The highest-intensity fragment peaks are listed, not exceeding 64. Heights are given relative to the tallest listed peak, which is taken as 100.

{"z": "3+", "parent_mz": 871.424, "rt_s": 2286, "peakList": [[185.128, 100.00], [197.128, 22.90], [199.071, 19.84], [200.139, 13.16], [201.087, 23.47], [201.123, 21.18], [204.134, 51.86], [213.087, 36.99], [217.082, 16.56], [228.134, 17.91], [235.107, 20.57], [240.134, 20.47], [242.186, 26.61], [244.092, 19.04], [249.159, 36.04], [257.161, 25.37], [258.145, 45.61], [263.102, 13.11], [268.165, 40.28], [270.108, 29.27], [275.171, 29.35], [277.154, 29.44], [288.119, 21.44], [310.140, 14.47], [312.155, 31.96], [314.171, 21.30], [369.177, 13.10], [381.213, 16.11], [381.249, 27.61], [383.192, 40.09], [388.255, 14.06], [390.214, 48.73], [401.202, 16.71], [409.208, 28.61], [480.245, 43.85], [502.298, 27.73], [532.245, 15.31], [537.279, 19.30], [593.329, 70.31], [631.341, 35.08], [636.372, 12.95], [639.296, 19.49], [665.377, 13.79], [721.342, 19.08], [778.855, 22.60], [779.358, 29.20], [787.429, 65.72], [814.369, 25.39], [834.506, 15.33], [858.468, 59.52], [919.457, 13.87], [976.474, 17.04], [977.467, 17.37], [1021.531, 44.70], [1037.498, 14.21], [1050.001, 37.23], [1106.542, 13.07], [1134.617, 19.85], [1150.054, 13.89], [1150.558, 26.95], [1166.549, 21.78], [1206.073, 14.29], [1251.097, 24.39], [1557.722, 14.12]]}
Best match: LKPDPVALC[Trioxidation]ADFQEDEQKFWGK (90%)
Molecular formula: C117H174N28O38S
Theoretical neutral mass: 2611.2265 Da
Measured neutral mass: 2611.250 Da
Fragment annotation: 204.134 (y2), 390.214 (y3), 537.279 (y4), 665.377 (y5), 1037.498 (y8), 1166.549 (y9), 721.342 (y11 2+), 778.855 (y12 2+), 814.369 (y13 2+), 242.186 (b2), 834.506 (b8), 639.296 (y10-NH3 2+), 1557.722 (b14-H2O), 779.358 (b14-H2O 2+)

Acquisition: The digestion used trypsin. Data were collected with HCD fragmentation on Q Exactive.